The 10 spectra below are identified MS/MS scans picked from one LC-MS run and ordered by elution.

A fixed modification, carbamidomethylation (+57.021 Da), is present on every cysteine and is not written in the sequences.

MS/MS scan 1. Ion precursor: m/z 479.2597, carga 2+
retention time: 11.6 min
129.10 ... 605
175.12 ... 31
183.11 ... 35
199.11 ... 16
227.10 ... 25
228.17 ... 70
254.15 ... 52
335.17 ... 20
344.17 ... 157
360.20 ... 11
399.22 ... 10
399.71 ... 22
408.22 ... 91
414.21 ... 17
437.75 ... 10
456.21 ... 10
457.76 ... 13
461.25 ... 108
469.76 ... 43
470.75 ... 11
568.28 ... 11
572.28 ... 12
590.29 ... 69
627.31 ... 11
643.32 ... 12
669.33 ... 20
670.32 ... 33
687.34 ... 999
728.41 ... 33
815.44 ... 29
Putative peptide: [+43.0058]-VKPETQGR
How sure: 99%
Share of listed intensity explained: 67% | Cleavages seen: 6 of 7 | Stretches of unproven order: Q6-G7
Fragment matches:
ion	m/z
y6	687.34
y6++	344.17
y4	461.25
y7++	408.22
y5	590.29
b2-NH3	254.15
y6-NH3	670.32
y1	175.12
y7	815.44
internal PE	227.10
y7-NH3++	399.71
y6-H2O	669.33
y6-H2O++	335.17
internal PE-CO	199.11
y5-H2O	572.28
p-NH3++	470.75
y3	360.20
internal PETQ	456.21
y7-H2O++	399.22

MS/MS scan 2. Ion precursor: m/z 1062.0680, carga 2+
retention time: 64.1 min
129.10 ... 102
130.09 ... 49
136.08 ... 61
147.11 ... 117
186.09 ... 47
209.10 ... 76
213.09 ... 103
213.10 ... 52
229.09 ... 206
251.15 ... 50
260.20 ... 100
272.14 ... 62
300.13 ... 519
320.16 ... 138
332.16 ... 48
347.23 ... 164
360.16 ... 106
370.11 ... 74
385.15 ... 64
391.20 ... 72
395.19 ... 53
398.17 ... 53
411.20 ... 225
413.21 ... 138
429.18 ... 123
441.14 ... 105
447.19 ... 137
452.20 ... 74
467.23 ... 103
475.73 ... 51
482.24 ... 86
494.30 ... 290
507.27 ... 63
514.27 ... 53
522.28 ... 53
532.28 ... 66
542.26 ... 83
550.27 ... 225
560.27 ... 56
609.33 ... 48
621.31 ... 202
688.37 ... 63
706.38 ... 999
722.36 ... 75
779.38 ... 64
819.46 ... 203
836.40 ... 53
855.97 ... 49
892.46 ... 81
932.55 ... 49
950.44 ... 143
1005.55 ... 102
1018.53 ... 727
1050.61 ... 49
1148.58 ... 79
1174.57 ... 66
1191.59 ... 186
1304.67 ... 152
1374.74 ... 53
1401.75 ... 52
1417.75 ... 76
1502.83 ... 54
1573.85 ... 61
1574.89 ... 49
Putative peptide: [+43.0058]-ANALHATNNLQIIPDFSLK
How sure: 99%
Share of listed intensity explained: 64% | Cleavages seen: 16 of 18 | From protein: Rabankyrin-5 (ANKFY1, Q9P2R3) | Position in protein: 567-585 | Species: Homo sapiens | Stretches of unproven order: A1-N2, L10-Q11
Fragment matches:
ion	m/z
y6	706.38
b3	300.13
y4	494.30
b5	550.27
b2	229.09
y7	819.46
b6	621.31
b11	1191.59
y3	347.23
b12	1304.67
b9	950.44
b4	413.21
internal PDFS	447.19
y1	147.11
internal PDF	360.16
internal PD	213.09
y1-H2O	129.10
y2	260.20
internal HA	209.10
b13	1417.75
b7	722.36
b11-NH3	1174.57
y6-H2O	688.37
a3	272.14
y14	1573.85
internal PDFSL	560.27
y13	1502.83
a5	522.28
b8	836.40
b9++	475.73
internal LH	251.15
y1-NH3	130.09
y8	932.55
y15++	855.97
y5	609.33
internal NA	186.09

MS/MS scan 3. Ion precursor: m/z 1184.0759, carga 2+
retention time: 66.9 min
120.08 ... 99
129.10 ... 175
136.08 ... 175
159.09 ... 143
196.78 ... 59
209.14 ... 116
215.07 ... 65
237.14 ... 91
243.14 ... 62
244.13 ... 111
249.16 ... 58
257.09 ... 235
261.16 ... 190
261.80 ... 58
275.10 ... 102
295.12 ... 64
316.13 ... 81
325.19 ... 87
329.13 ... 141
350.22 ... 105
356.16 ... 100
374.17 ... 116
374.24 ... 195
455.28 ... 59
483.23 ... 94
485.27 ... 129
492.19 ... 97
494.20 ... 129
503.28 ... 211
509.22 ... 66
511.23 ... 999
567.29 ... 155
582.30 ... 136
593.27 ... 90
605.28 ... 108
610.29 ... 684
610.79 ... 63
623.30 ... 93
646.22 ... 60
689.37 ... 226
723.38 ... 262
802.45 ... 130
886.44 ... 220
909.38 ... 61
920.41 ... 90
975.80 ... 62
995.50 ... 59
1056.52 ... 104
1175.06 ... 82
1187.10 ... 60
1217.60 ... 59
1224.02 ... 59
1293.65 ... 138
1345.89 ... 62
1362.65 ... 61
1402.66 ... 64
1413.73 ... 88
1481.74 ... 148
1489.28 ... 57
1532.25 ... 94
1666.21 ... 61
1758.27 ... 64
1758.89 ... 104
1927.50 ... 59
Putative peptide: [+43.0058]-GSSVHVLYSTPACYLWELNK
How sure: 99%
Share of listed intensity explained: 70% | Cleavages seen: 13 of 19 | From protein: Lysosomal alpha-mannosidase (MAN2B1, O00754) | Position in protein: 346-365 | Species: Homo sapiens | Stretches of unproven order: G1-S3, S9-T10, P11-C13, N19-K20
Fragment matches:
ion	m/z
b5	511.23
b6	610.29
b7	723.38
b3-H2O	257.09
y5	689.37
b8	886.44
y4	503.28
y3	374.24
y2	261.16
Y immonium	136.08
y1-H2O	129.10
W immonium	159.09
internal PAC	329.13
y10	1293.65
a6	582.30
y6	802.45
y4-H2O	485.27
b4	374.17
internal VH-CO	209.14
y2-NH3	244.13
internal PACYL	605.28
internal HVL	350.22
b10-H2O	1056.52
b3	275.10
b4-H2O	356.16
internal PACY	492.19
a5	483.23
internal VH	237.14
p-H2O++	1175.06
internal WE	316.13
b13	1402.66
y2-H2O	243.14

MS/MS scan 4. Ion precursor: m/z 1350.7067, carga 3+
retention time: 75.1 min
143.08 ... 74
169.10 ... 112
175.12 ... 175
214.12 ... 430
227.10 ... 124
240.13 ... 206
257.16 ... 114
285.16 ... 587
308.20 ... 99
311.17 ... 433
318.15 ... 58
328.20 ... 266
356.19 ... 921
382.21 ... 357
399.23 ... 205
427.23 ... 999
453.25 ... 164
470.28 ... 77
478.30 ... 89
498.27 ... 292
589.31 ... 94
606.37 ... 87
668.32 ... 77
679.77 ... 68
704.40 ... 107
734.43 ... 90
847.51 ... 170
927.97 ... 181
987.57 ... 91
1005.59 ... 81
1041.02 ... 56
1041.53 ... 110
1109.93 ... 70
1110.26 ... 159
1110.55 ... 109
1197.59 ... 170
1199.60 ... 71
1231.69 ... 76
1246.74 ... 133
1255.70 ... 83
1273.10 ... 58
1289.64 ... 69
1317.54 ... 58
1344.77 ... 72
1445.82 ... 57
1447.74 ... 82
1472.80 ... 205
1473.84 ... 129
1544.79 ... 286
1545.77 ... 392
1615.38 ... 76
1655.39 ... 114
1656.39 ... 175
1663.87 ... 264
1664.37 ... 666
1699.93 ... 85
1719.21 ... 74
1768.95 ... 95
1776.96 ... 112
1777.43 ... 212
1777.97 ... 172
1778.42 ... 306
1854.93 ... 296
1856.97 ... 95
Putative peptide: AAAAAAAPEPPLGLQQLSALQPEPGGVPLHSSWTFWLDR
How sure: 90%
Share of listed intensity explained: 58% | Cleavages seen: 12 of 38 | From protein: Eukaryotic translation initiation factor 4E type 3 (EIF4E3, Q8N5X7) | Position in protein: 21-59 | Species: Homo sapiens | Stretches of unproven order: P8-E9, P10-Q21, P22-E23, P24-S31, S32-F35, W36-D38
Fragment matches:
ion	m/z
b6	427.23
b5	356.19
y30++ isotope	1664.37
b4	285.16
internal AAAP	311.17
b3	214.12
y16	1854.93
b7	498.27
a5	328.20
y30++	1663.87
internal AAP	240.13
a6	399.23
y16++	927.97
y1	175.12
internal PE	227.10
a4	257.16
internal AP	169.10
y18++ isotope	1041.53
y8	1110.55
internal PPL	308.20
y4	589.31
internal PPLGL	478.30
a7	470.28
b2	143.08
y18++	1041.02

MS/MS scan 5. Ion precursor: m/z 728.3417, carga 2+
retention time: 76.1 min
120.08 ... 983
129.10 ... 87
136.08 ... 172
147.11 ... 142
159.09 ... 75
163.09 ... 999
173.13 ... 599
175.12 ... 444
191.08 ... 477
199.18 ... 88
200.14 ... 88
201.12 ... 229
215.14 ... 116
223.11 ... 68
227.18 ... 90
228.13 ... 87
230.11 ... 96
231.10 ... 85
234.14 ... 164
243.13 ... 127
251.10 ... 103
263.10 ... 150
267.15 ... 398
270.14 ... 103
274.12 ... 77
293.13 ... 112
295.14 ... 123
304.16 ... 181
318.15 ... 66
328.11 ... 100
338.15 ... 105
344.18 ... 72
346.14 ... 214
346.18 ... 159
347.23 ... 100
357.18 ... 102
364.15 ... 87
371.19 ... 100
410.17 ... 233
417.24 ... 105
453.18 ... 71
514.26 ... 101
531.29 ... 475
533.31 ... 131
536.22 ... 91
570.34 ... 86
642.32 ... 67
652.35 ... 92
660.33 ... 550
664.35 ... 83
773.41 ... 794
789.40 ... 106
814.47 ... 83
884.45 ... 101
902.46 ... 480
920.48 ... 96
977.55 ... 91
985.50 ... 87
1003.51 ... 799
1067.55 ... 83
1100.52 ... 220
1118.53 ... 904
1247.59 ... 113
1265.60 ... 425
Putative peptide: [+43.0058]-FFDTELENLER
How sure: 99%
Share of listed intensity explained: 68% | Cleavages seen: 10 of 10 | From protein: Serine/threonine-protein kinase 10 (STK10, O94804) | Position in protein: 608-618 | Species: Homo sapiens | Stretches of unproven order: none
Fragment matches:
ion	m/z
a1	163.09
F immonium	120.08
y9	1118.53
y8	1003.51
y6	773.41
y5	660.33
y7	902.46
b1	191.08
y4	531.29
y1	175.12
y10	1265.60
y9-H2O	1100.52
internal FDT-H2O	346.14
y2	304.16
internal FD	263.10
internal EL	243.13
internal EL-CO	215.14
y10-H2O	1247.59
y3	417.24
b2	338.15
internal LEN	357.18
y7-H2O	884.45
y4-NH3	514.26
b4-H2O	536.22
internal NL-CO	200.14
internal NL	228.13
internal FDT	364.15
internal TE	231.10
internal TEL	344.18
b3	453.18
y5-H2O	642.32

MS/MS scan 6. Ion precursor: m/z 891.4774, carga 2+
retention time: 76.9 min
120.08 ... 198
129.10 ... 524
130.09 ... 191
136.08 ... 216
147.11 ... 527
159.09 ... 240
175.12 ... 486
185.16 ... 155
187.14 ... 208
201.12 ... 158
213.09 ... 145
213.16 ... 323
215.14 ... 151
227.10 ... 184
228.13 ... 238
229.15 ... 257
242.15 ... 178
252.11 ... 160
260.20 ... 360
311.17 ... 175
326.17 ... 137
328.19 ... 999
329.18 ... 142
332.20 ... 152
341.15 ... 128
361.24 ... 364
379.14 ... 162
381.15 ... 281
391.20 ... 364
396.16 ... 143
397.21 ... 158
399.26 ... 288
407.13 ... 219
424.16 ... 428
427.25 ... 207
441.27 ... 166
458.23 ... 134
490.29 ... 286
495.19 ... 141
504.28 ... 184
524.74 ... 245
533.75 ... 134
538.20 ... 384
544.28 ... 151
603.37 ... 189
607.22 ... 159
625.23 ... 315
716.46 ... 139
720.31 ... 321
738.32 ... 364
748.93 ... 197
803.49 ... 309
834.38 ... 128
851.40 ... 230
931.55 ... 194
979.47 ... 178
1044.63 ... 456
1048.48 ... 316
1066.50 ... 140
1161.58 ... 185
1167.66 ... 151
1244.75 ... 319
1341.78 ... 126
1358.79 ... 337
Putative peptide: [+43.0058]-NEHNSILQSLLETLK
How sure: 99%
Share of listed intensity explained: 59% | Cleavages seen: 12 of 14 | From protein: Kinesin light chain 1 (KLC1, Q07866) | Position in protein: 40-54 | Species: Homo sapiens | Stretches of unproven order: N1-H3
Fragment matches:
ion	m/z
y1	147.11
y1-H2O	129.10
y9	1044.63
b3	424.16
b4	538.20
b6	738.32
y3	361.24
y2	260.20
y12	1358.79
b6-H2O	720.31
y11	1244.75
b9-H2O	1048.48
b5	625.23
y7	803.49
y4	490.29
internal EHN	381.15
b9-H2O++	524.74
b7	851.40
b3-NH3	407.13
internal TL-CO	187.14
y8	931.55
y1-NH3	130.09
y5	603.37
internal LQ	242.15
b8	979.47
internal LQS-H2O	311.17
internal HN	252.11
b5-H2O	607.22
internal SI	201.12
internal TL	215.14
a3	396.16
internal LQS	329.18
b9	1066.50
y6	716.46
b9++	533.75
b7-NH3	834.38

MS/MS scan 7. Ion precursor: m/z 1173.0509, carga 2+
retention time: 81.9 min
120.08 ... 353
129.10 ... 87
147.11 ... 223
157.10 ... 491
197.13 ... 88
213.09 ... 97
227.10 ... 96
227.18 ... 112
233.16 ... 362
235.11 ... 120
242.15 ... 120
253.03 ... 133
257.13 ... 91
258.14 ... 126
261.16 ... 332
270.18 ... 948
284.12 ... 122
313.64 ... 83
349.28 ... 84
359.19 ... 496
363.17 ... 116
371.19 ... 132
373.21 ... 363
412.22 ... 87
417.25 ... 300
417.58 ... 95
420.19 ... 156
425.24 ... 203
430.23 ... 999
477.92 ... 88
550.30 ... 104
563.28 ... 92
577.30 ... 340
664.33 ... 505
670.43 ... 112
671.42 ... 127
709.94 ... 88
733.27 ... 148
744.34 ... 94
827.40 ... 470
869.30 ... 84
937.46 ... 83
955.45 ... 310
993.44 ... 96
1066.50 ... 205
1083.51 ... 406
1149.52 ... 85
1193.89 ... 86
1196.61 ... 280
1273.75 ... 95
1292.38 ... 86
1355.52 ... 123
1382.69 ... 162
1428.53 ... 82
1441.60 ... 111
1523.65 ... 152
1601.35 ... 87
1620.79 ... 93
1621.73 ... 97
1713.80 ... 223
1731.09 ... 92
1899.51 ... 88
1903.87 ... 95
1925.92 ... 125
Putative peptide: [+43.0058]-LLFSQGCNWIQQYSFGPEK
How sure: 99%
Share of listed intensity explained: 67% | Cleavages seen: 13 of 18 | From protein: Inactive ubiquitin thioesterase OTULINL (OTULINL, Q9NUU6) | Position in protein: 171-189 | Species: Homo sapiens | Stretches of unproven order: S4-N8, P17-E18
Fragment matches:
ion	m/z
y4	430.23
b2	270.18
y6	664.33
b1	157.10
y7	827.40
y9	1083.51
y3	373.21
internal LF-CO	233.16
F immonium	120.08
y5	577.30
internal LF	261.16
y8	955.45
b3	417.25
y10	1196.61
y1	147.11
y9-NH3	1066.50
y11	1382.69
internal QQY	420.19
y2-H2O	258.14
internal GPE	284.12
internal IQ	242.15
internal FS	235.11
internal FSQ	363.17
internal PE	227.10
internal QQ	257.13
y4-H2O	412.22
a1	129.10
b9	1149.52
y8-H2O	937.46

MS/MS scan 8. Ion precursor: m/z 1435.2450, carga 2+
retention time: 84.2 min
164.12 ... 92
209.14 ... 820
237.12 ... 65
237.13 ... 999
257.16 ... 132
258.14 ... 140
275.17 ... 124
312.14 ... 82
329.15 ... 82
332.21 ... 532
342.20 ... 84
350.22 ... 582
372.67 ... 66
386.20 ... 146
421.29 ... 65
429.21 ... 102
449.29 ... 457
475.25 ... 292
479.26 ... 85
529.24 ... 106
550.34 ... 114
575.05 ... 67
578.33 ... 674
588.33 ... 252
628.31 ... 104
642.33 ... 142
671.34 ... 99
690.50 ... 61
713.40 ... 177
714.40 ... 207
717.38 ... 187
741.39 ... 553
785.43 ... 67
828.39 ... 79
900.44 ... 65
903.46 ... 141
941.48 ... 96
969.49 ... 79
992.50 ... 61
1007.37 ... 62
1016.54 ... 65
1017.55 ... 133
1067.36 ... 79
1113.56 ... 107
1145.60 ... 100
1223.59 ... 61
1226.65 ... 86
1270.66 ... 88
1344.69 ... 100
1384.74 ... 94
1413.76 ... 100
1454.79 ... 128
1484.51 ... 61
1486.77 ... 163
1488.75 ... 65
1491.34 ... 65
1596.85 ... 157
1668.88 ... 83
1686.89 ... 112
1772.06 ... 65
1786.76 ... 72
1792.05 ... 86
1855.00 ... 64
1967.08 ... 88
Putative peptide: HVLVEYPMTLSLAAAQELWELAEQK
How sure: 99%
Share of listed intensity explained: 73% | Cleavages seen: 19 of 24 | From protein: Biliverdin reductase A (BLVRA, P53004) | Position in protein: 93-117 | Species: Homo sapiens | Stretches of unproven order: H1-V2, P7-M8, T9-L10, A22-E23, Q24-K25
Fragment matches:
ion	m/z
b2	237.13
a2	209.14
b5	578.33
b3	350.22
b6	741.39
b3-H2O	332.21
b4	449.29
y4	475.25
y5	588.33
y6	717.38
a6	713.40
y13	1486.77
b15	1596.85
y3-H2O	386.20
y7	903.46
y2-NH3	258.14
y2-H2O	257.16
b13	1454.79
y2	275.17
a5	550.34
y15	1686.89
internal ELW	429.21
y9	1145.60
y11	1344.69
b11	1270.66
internal LVE	342.20
y15-H2O	1668.88
internal AQE	329.15
b8	969.49
y8	1016.54
a4	421.29

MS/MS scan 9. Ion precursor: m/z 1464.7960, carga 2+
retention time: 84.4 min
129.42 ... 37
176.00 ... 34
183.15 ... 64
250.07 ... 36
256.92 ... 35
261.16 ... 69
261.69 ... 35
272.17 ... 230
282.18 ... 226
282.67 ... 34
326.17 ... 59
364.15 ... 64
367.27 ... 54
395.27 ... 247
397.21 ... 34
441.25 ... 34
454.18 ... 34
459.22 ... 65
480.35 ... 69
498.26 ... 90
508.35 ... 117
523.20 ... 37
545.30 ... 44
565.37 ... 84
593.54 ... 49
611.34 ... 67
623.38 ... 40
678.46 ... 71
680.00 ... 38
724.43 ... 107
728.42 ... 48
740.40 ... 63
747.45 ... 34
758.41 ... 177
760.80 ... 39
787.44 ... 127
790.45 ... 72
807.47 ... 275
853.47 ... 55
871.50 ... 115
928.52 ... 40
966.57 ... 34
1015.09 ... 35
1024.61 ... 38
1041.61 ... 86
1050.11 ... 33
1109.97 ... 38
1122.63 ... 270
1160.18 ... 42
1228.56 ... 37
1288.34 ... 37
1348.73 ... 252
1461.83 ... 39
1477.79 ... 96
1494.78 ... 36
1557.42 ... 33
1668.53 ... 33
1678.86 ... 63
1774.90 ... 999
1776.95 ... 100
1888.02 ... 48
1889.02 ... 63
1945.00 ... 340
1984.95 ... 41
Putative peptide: LFTDPLALLGLPAEEPEPAFPPVLEPR
How sure: 90%
Share of listed intensity explained: 66% | Cleavages seen: 10 of 26 | From protein: Signal-induced proliferation-associated protein 1 (SIPA1, Q96FS4) | Position in protein: 88-114 | Species: Homo sapiens | Stretches of unproven order: L1-F2, T3-A7, P12-E15, P16-E17, P18-F20, P21-E25, P26-R27
Fragment matches:
ion	m/z
y16	1774.90
y18	1945.00
y7	807.47
y10	1122.63
y12	1348.73
internal PLAL	395.27
y2	272.17
internal PLA	282.18
b7	758.41
internal PLALL	508.35
b8	871.50
b10	1041.61
internal PLALLG	565.37
y7-NH3	790.45
b2	261.16
b4-H2O	459.22
internal FTD	364.15
b7-H2O	740.40
internal DPL	326.17
b8-H2O	853.47
internal FPPV	441.25
b9-H2O	966.57
internal DPLA	397.21

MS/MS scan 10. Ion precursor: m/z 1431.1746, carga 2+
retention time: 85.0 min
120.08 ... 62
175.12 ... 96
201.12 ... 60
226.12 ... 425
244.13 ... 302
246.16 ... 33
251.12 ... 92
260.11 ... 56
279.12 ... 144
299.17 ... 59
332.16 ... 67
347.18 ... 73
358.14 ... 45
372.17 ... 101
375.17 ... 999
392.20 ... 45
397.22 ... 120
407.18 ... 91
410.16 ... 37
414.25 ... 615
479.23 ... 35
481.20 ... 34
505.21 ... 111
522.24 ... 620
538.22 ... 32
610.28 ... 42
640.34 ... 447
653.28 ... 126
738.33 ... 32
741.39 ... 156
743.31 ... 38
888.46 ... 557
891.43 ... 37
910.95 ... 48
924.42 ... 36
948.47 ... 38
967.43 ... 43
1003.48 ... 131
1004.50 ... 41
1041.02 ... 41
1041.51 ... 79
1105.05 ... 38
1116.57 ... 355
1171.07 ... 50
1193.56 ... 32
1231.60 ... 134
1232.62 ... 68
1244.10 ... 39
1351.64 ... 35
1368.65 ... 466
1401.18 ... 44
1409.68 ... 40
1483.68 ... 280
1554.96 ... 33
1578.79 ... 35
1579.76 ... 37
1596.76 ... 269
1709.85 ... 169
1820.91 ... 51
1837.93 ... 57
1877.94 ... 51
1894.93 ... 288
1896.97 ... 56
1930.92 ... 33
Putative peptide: [+43.0058]-SLMFMQWGQLLDHDLDFTPEPAAR
How sure: 99%
Share of listed intensity explained: 85% | Cleavages seen: 19 of 23 | From protein: Myeloperoxidase (MPO, P05164) | Position in protein: 249-272 | Species: Homo sapiens | Stretches of unproven order: S1-L2, G8-Q9, P19-E20, P21-A22
Fragment matches:
ion	m/z
b3	375.17
b4	522.24
y4	414.25
y8	888.46
y12	1368.65
y6	640.34
b2-H2O	226.12
y10	1116.57
b2	244.13
y17	1894.93
y13	1483.68
y14	1596.76
y15	1709.85
y7	741.39
internal MF	279.12
y11	1231.60
y9	1003.48
b5	653.28
y4-NH3	397.22
internal QWG	372.17
y1	175.12
internal MF-CO	251.12
internal FMQ	407.18
y18++ isotope	1041.51
a3	347.18
F immonium	120.08
internal GQL	299.17
internal MQ	260.11
internal LMF	392.20
y18++	1041.02
internal MFM	410.16
internal LDHD	481.20
y2	246.16
internal MFMQ	538.22

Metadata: Sample species: Homo sapiens. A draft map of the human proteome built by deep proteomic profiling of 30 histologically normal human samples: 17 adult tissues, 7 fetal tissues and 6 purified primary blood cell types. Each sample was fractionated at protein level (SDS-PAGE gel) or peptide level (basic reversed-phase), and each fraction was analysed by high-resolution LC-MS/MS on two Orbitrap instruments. Sample conditions: clinical group: histologically normal; time: adult; material: monocytes; extract: basic reversed-phase peptide fractionation; method: basic reversed-phase fractionation, LTQ Orbitrap Elite; fraction: 05. The peptides result from digestion with trypsin. Fragmentation method: HCD.